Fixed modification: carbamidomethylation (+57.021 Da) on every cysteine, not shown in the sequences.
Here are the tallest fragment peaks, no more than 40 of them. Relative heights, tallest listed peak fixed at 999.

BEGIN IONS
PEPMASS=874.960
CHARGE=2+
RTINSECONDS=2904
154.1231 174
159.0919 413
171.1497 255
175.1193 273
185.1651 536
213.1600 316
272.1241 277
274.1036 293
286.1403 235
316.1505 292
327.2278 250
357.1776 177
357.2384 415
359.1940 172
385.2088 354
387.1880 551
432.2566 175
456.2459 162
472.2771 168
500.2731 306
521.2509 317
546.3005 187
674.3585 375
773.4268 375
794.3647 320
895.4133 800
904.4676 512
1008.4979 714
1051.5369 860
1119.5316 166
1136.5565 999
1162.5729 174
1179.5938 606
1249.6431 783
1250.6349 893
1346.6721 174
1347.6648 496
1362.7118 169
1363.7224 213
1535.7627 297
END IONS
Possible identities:
  ISDALLQLTCISCVR	highly likely, 90%
Modifications: only the fixed ones; Chemical formula: C73H129N21O24S2; Theoretical neutral mass: 1747.8961 Da; Backbone bonds with an ion: 9 of 14; Species: Mus musculus; Measured neutral mass: 1747.905 Da; Residues the ladder does not order: I1-D3, C10-I11, S12-V14
Labelled peaks:
1136.5565	y9
895.4133	y7
1249.6431	y10
1008.4979	y8
387.1880	b4
794.3647	y6
521.2509	y4
500.2731	b5
274.1036	SDA internal
316.1505	b3
175.1193	y1
359.1940	a4
472.2771	a5
1119.5316	y9-NH3
Likely co-fragmented peptide: IVGDLAQFMVQNGLSR [z=2] - b2 213.1600, b4 385.2088, y4 432.2566, y5 546.3005, y6 674.3585, y7 773.4268, y8 904.4676, y9 1051.5369, y10 1179.5938, y11 1250.6349, y12 1363.7224, y14 1535.7627

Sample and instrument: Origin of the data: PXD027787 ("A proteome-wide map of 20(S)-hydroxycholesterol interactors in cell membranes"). Taxonomy: Mus musculus. Recorded for this sample: strain: NIH3T3; material: cell lysate; extract: biotinylated 20(S)-hydroxycholesterol probe pulldown. Enzyme: trypsin. Fragmentation by HCD.